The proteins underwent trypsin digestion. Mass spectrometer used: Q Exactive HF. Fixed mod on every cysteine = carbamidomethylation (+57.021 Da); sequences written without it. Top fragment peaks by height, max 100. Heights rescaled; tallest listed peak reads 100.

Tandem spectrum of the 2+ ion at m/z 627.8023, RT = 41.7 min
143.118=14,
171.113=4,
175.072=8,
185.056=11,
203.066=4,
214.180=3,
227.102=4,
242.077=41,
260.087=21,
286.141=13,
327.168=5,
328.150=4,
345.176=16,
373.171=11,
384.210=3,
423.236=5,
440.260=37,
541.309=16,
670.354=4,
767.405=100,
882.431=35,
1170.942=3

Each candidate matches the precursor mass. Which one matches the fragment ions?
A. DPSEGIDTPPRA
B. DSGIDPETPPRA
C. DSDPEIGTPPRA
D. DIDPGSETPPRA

(B)
Compare the matched b and y ions: 2 for A, 9 for B, 3 for C and 3 for D.

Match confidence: firm
Peaks accounted for: {"y4": 440.260, "y5": 541.309, "y6": 670.354, "y7": 767.405, "y7 2+": 384.210, "y8": 882.431, "b2": 203.066, "b3": 260.087, "b4": 373.171, "y4-NH3": 423.236, "y6-NH3 2+": 327.168, "b2-H2O": 185.056, "b3-H2O": 242.077, "a2": 175.072, "a4": 345.176, "internal GI-CO": 143.118, "internal GI": 171.113, "internal PE": 227.102, "internal GID": 286.141, "internal PET": 328.150}